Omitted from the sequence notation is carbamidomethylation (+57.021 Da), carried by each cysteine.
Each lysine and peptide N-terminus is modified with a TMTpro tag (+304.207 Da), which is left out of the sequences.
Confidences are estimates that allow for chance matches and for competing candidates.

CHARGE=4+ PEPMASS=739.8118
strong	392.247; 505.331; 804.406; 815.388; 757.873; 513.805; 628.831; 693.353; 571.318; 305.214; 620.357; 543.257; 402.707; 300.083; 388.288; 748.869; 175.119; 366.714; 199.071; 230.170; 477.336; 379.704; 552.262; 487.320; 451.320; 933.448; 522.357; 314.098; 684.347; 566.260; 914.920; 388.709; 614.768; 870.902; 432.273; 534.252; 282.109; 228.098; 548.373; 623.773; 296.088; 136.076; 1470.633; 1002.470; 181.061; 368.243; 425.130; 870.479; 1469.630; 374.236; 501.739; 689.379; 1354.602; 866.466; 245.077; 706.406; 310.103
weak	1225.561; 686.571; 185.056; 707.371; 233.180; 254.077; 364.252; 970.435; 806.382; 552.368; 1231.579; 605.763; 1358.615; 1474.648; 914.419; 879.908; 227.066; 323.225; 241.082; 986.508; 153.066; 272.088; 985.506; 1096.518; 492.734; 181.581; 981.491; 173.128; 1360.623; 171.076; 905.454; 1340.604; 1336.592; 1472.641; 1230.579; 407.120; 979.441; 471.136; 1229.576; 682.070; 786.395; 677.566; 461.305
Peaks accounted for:
* 175.119 = y1 +R
* 368.243 = y3²⁺ +QK
* 432.273 = y4²⁺ +Q
* 513.805 = y5²⁺ +Y
* 571.318 = y6²⁺ +D
* 628.831 = y7²⁺ +D
* 693.353 = y8²⁺ +E
* 757.873 = y9²⁺ +E
* 815.388 = y10²⁺ +D
* 879.908 = y11²⁺ +E
* 392.247 = b1 +S
* 505.331 = b2 +L
* 620.357 = b3 +D
* 684.347 = y8-H2O²⁺
* 748.869 = y9-H2O²⁺
* 806.382 = y10-H2O²⁺
* 870.902 = y11-H2O²⁺
* 914.419 = y12-H3PO4²⁺
* 487.320 = b2-H2O
* 689.379 = b4-H3PO4
* 804.406 = b5-H3PO4
* 933.448 = b6-H3PO4
* 364.252 = a1
* 477.336 = a2
* 227.066 = DE-H2O internal
* 245.077 = DE internal
* 136.076 = Y immonium
* 305.214 = tag ion
* 914.920 = y12-H3PO4²⁺ iso1
Proposed sequence: SLDS(ph)DES(ph)EDEEDDYQQKR
Probability correct: 0.99
Share of listed intensity explained: 53%
Cleavages seen: 13 of 17
Source protein: 28 kDa heat- and acid-stable phosphoprotein (PDAP1, Q13442)
Residues: 57-74
Protein's organism: Homo sapiens

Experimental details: This sample is of Homo sapiens origin. Conditions of this sample: material: cortical organoids. The digesting enzyme was trypsin. MS instrument: Orbitrap Fusion Lumos | fragmentation: HCD.